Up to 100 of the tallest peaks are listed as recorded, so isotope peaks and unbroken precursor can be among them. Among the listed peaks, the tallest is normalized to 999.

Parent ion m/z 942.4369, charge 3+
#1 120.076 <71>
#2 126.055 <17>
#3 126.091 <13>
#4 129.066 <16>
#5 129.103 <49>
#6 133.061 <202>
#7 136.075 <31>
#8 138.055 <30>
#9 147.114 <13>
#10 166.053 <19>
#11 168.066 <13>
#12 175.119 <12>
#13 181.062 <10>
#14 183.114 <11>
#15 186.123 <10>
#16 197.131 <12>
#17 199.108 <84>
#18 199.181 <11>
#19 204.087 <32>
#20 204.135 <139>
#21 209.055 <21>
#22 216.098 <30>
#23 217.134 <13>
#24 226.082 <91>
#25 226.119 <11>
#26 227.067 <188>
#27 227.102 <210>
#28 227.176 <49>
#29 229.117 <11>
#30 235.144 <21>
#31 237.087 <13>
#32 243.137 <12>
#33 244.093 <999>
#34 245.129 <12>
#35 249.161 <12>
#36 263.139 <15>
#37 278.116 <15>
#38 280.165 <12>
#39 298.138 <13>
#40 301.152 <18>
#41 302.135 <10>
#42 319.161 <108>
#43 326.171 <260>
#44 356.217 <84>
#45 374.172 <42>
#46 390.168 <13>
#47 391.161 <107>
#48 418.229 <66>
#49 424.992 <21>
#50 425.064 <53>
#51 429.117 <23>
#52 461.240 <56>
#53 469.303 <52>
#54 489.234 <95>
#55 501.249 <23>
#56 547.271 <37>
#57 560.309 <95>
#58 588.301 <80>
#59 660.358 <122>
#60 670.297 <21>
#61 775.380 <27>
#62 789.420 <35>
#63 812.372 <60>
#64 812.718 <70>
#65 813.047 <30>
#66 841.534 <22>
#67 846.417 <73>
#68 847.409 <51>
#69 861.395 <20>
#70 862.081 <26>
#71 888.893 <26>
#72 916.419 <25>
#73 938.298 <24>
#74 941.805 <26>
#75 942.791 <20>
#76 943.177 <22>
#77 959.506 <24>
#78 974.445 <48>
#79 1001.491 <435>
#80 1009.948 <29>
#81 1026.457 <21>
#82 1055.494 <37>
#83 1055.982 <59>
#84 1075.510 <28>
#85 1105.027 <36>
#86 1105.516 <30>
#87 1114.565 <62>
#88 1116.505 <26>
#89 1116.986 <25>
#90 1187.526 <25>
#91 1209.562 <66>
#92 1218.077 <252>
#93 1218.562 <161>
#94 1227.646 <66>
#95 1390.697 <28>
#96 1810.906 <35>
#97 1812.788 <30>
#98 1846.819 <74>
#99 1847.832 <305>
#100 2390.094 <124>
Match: DQFPEVYVPTVFENYIADIEVDGK with a potassium ion in place of a proton (+37.956 Da); the site is not settled (highly likely)
Precursor neutral mass: 2824.289 Da
Annotation: y1 (147.114) | y2 (204.135) | y3 (319.161) | y4 (418.229) | y5 (547.271) | y6 (660.358) | y7 (775.380) | y8 (846.417) | y9 (959.506) | y16 (1847.832) | y18^2 (1055.494) | y19^2 (1105.027) | y21^2 (1218.077) | b2 (244.093) | b3 (391.161) | b9 (1075.510) | y1-18 (129.103) | y2-18 (186.123) | y3-18 (301.152) | y3-17 (302.135) | y21-17^2 (1209.562) | b2-18 (226.082) | b2-17 (227.067) | a2 (216.098) | int. PT (199.108) | int. FP-28 (217.134) | int. PE (227.102) | int. EV (229.117) | int. VY-28 (235.144) | int. FP (245.129) | int. VY (263.139) | int. NY (278.116) | int. PEV (326.171) | int. FPE (374.172) | int. FE[Cation:K]N (429.117) | int. YVPT (461.240) | int. PEVY (489.234) | int. PEVYV (588.301) | immonium Y (136.075)

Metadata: Organisms in this study: Homo sapiens and Mus musculus. enzyme=trypsin. Instrument: Q Exactive.